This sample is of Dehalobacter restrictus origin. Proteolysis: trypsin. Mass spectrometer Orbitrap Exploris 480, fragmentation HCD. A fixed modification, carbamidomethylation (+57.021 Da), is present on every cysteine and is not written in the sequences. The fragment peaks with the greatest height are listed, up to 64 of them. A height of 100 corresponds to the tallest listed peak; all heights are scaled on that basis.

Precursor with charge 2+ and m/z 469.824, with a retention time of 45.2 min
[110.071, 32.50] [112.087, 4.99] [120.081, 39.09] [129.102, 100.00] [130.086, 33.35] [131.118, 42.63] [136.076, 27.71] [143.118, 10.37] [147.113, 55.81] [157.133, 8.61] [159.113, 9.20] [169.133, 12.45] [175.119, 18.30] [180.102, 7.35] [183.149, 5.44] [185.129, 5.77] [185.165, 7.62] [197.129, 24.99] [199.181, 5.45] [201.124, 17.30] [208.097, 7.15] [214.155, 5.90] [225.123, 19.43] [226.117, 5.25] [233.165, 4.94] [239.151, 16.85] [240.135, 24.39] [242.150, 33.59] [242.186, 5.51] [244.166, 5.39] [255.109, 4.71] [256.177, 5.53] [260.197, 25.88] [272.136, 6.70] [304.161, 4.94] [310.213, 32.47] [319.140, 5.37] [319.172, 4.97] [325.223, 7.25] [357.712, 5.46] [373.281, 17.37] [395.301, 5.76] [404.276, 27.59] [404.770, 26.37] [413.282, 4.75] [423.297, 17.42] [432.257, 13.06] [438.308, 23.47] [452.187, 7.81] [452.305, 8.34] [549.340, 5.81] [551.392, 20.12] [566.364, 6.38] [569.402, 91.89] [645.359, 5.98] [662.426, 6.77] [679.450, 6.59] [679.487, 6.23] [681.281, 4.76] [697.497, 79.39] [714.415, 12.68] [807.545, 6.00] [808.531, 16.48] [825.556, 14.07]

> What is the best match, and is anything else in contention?
IQKPVILK, probability 0.99

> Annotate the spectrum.
147.113 = y1, 260.197 = y2, 373.281 = y3, 569.402 = y5, 697.497 = y6, 825.556 = y7, 413.282 = y7++, 242.150 = b2, 566.364 = b5, 679.450 = b6, 129.102 = y1-H2O, 130.086 = y1-NH3, 242.186 = y2-H2O, 808.531 = y7-NH3, 404.770 = y7-NH3++, 225.123 = b2-NH3, 549.340 = b5-NH3, 662.426 = b6-NH3, 214.155 = a2, 310.213 = internal-PVI, 325.223 = internal-KPV, 423.297 = internal-PVIL, 438.308 = internal-KPVI

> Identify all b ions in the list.
b2, b5 and b6.

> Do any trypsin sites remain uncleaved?
Zero.